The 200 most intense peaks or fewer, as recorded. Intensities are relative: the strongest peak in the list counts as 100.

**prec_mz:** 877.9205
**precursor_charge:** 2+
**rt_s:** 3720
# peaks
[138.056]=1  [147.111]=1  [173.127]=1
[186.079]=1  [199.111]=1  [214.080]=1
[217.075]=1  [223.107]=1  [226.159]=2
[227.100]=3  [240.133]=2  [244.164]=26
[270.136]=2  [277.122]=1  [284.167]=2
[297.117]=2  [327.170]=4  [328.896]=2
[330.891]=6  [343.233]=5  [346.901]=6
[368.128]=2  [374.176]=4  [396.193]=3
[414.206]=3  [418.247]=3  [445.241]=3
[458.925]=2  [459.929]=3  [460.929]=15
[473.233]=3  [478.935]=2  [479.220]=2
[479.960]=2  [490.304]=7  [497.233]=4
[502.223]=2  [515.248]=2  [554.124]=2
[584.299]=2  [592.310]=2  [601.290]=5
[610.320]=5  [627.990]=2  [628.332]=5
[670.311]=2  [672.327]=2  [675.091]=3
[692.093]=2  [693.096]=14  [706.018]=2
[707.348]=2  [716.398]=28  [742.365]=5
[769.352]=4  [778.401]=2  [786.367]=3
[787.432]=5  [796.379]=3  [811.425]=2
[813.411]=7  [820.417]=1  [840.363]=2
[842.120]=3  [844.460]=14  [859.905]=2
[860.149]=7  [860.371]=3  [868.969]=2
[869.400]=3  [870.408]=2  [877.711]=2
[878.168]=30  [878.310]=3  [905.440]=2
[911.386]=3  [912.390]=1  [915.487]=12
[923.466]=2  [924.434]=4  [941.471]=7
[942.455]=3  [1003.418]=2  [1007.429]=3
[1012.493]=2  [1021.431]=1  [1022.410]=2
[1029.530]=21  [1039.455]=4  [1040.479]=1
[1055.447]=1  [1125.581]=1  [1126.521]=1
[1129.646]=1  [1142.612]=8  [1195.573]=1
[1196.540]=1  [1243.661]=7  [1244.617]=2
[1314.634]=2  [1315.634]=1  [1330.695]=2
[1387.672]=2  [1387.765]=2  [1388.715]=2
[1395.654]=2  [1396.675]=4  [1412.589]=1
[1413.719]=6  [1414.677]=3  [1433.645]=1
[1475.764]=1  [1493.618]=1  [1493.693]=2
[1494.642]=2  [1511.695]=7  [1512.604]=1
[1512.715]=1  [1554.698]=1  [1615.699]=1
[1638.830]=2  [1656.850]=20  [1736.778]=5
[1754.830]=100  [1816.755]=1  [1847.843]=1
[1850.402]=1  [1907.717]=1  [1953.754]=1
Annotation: y1+ +K at 147.111, y2+ +P at 244.164, y3+ +V at 343.233, y4+ +F at 490.304, y6+ +PE at 716.398, y7+ +A at 787.432, y8+ +G at 844.460, y9+ +A at 915.487, y10+ +N at 1029.530, y11+ +L at 1142.612, y12+ +T at 1243.661, y13+ +S at 1330.695, b3+ +S[Phospho]LS at 368.128, b8+ at 840.363, b9+ +A at 911.386, b11+ +GA at 1039.455, b14+ +PEF at 1412.589, b15+ +V at 1511.695, y10-NH3+ at 1012.493, y11-NH3+ at 1125.581, b4-H3PO4+ at 327.170, b5-H3PO4+ at 414.206, b6-H3PO4+ at 515.248, b7-H3PO4+ at 628.332, b8-H3PO4+ at 742.365, b9-H3PO4+ at 813.411, b11-H3PO4+ at 941.471, b11-H2O+ at 1021.431, b11-NH3+ at 1022.410, b14-H3PO4+ at 1314.634, b15-H3PO4+ at 1413.719, b15-H2O+ at 1493.693, b15-NH3+ at 1494.642, parent-NH3++ at 869.400, parent+ at 1754.830, b9+ isotope at 912.390, b14-H3PO4+ isotope at 1315.634
Potential peptides:
- S[Phospho]LSGSTLNAGAPEFVPK (confidence 70%)
- SLS[Phospho]GSTLNAGAPEFVPK (confidence 25%)

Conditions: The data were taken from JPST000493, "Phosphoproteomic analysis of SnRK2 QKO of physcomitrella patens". Conditions of this sample: organism: Physcomitrella patens. For digestion, trypsin was used. Instrument of acquisition: TripleTOF 5600.